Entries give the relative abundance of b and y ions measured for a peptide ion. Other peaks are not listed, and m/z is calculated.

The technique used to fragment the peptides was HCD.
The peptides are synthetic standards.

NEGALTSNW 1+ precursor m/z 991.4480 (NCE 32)
205.097		70 <y1>
244.093		599 <b2>
301.114		759 <b3>
319.140		190 <y2>
372.151		999 <b4>
485.235		170 <b5>
586.283		130 <b6>

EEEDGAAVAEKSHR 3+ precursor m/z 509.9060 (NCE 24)
175.119		23 <y1>
259.092		125 <b2>
264.156		11 <y4^2>
328.677		11 <y5^2>
364.196		159 <y6^2>
388.135		11 <b3>
399.210		23 <y3>
413.730		125 <y7^2>
449.249		431 <y8^2>
484.767		204 <y9^2>
513.278		840 <y10^2>
570.791		999 <y11^2>
635.313		726 <y12^2>
699.834		34 <y13^2>
727.385		23 <y6>

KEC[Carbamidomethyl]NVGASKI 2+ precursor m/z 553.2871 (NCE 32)
132.102		156 <y1>
258.145		94 <b2>
260.197		375 <y2>
344.658		62 <b6^2>
347.229		250 <y3>
418.175		94 <b3>
418.266		62 <y4>
475.287		406 <y5>
487.740		125 <b9^2>
532.218		94 <b4>
574.356		125 <y6>
631.287		375 <b5>
688.308		187 <b6>
759.345		780 <b7>
846.377		999 <b8>
848.429		468 <y8>
974.472		187 <b9>
977.472		562 <y9>

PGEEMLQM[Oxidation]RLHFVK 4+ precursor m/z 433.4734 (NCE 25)
147.113		140 <y1>
155.081		60 <b2>
197.128		50 <y3^2>
215.136		20 <y5^3>
246.181		90 <y2>
265.658		10 <y4^2>
284.124		150 <b3>
358.867		50 <y8^3>
393.250		140 <y3>
396.562		100 <y9^3>
400.250		20 <y6^2>
413.167		689 <b4>
440.242		10 <y10^3>
446.881		70 <b11^3>
473.768		360 <y7^2>
483.256		10 <y11^3>
495.904		50 <b12^3>
526.271		20 <y12^3>
528.927		20 <b13^3>
537.797		999 <y8^2>
544.207		679 <b5>
545.278		70 <y13^3>
594.340		559 <y9^2>
601.289		20 <b10^2>
657.291		110 <b6>
659.860		220 <y10^2>
669.818		20 <b11^2>
724.381		340 <y11^2>

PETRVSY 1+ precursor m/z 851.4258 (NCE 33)
227.103		120 <b2>
269.113		20 <y2>
328.150		60 <b3>
484.251		250 <b4>
524.283		40 <y4>
583.320		70 <b5>
625.330		999 <y5>
670.352		80 <b6>
754.373		20 <y6>

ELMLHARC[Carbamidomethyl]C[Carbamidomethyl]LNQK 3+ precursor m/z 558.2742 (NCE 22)
243.134		285 <b2>
525.253		285 <y8^2>
593.782		571 <y9^2>
650.324		428 <y10^2>
715.844		999 <y11^2>

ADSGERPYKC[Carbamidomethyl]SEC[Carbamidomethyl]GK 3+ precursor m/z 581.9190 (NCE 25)
187.071		307 <b2>
580.240		77 <y5>
582.759		77 <b10^2>
735.827		230 <y12^2>
740.270		154 <y6>
779.343		999 <y13^2>
836.856		307 <y14^2>

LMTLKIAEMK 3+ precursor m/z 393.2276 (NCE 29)
147.113		500 <y1>
245.132		160 <b2>
278.153		889 <y2>
346.180		100 <b3>
360.210		240 <y6^2>
407.196		110 <y3>
416.752		180 <y7^2>
459.264		20 <b4>
467.276		549 <y8^2>
478.233		589 <y4>
532.796		490 <y9^2>
587.359		90 <b5>
591.317		829 <y5>
719.412		999 <y6>
832.496		310 <y7>
933.544		190 <y8>

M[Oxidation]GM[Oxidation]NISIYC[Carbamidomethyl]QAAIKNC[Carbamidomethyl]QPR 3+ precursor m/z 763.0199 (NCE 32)
175.119		160 <y1>
205.064		200 <b2>
272.172		120 <y2>
352.100		140 <b3>
400.230		90 <y3>
401.703		70 <y6^2>
466.142		120 <b4>
560.261		140 <y4>
579.227		110 <b5>
593.311		80 <y10^2>
673.327		280 <y11^2>
674.304		549 <y5>
754.858		529 <y12^2>
802.399		629 <y6>
811.401		220 <y13^2>
854.917		999 <y14^2>
911.459		160 <y15^2>
915.483		410 <y7>
968.480		210 <y16^2>
986.520		519 <y8>
1057.557		360 <y9>
1070.508		90 <y18^2>
1185.616		170 <y10>
1345.646		280 <y11>
1508.710		170 <y12>

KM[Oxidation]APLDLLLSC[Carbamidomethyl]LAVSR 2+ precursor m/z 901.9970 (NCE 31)
175.119		100 <y1>
262.151		100 <y2>
276.138		110 <b2>
347.175		180 <b3>
361.219		50 <y3>
432.257		70 <y4>
545.341		40 <y5>
557.312		50 <b5>
672.339		110 <b6>
680.387		40 <y12^2>
686.372		20 <b12^2>
705.371		140 <y6>
728.913		110 <y13^2>
764.432		100 <y14^2>
785.423		40 <b7>
792.403		470 <y7>
898.507		40 <b8>
905.487		500 <y8>
1011.591		20 <b9>
1018.571		420 <y9>
1131.655		470 <y10>
1246.682		290 <y11>
1359.766		130 <y12>
1371.737		20 <b12>
1456.819		999 <y13>
1527.856		460 <y14>
1674.892		40 <y15>

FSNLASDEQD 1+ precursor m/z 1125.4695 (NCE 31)
235.108		160 <b2>
262.103		460 <y2>
349.151		999 <b3>
391.146		50 <y3>
462.235		420 <b4>
533.272		340 <b5>
593.205		100 <y5>
620.304		120 <b6>
664.242		160 <y6>
735.331		110 <b7>
777.326		70 <y7>
864.373		160 <b8>

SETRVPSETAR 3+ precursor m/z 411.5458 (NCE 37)
175.119		500 <y1>
217.082		220 <b2>
237.619		100 <b4^2>
246.156		130 <y2>
318.130		50 <b3>
330.669		110 <y6^2>
347.204		420 <y3>
474.231		519 <b4>
476.246		270 <y4>
508.778		999 <y9^2>
563.278		509 <y5>
573.299		320 <b5>
660.331		719 <y6>
670.352		140 <b6>
757.384		20 <b7>
759.400		210 <y7>